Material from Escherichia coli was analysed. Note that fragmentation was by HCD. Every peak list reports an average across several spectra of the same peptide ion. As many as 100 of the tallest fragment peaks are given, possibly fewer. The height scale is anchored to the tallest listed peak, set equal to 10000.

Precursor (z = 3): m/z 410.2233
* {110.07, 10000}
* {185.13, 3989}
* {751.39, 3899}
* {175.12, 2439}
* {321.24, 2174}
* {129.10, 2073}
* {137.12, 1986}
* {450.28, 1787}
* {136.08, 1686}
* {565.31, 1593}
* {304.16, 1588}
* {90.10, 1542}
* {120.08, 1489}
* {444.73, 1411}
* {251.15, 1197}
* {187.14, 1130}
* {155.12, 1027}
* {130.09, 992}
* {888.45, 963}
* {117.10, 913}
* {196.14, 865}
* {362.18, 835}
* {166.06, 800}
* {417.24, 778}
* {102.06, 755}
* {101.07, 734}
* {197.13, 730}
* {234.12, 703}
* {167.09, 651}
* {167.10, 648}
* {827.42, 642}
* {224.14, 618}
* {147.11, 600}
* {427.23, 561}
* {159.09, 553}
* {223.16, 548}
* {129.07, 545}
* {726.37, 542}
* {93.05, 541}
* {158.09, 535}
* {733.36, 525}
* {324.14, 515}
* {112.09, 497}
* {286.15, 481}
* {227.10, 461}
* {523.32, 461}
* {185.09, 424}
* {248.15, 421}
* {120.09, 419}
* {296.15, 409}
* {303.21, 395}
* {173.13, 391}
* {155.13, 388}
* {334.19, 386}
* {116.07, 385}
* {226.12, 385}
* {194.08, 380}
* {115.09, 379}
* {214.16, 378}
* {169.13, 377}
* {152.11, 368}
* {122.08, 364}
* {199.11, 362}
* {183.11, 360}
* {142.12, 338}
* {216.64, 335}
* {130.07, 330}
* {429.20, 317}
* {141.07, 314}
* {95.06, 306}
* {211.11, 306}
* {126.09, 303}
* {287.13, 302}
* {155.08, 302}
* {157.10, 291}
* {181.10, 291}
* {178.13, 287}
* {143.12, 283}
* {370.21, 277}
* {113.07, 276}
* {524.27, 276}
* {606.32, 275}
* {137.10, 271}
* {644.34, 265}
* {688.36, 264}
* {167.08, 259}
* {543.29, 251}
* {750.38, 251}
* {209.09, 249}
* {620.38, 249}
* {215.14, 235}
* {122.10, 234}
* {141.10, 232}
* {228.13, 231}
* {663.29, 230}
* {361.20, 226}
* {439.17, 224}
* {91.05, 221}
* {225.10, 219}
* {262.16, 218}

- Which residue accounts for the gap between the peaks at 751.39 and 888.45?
  Difference 137.06, in line with histidine (H) (residue mass 137.06).

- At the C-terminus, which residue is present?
  Arginine, symbol R.

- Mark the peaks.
  185.13 → y1 +R(+10.01)
321.24 → y2 +K(+8.01)
450.28 → y3 +E
565.31 → y4 +D
751.39 → y5 +W
888.45 → y6 +H
444.73 → y6²⁺
228.13 → b2 +VQ
216.64 → y3-H2O²⁺
211.11 → b2-NH3
439.17 → int HWD
101.07 → imm. Q
102.06 → imm. E
110.07 → imm. H
159.09 → imm. W

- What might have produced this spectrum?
  * VQLHWDEK(+8.01)R(+10.01) (99%)

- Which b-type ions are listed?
  b2.

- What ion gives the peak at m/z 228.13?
  That's b2 at m/z 228.13, in other words the first 2 residues (VQ), charge 1+.

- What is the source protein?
  Leucine--tRNA ligase (leuS, P07813), residues 14 to 22.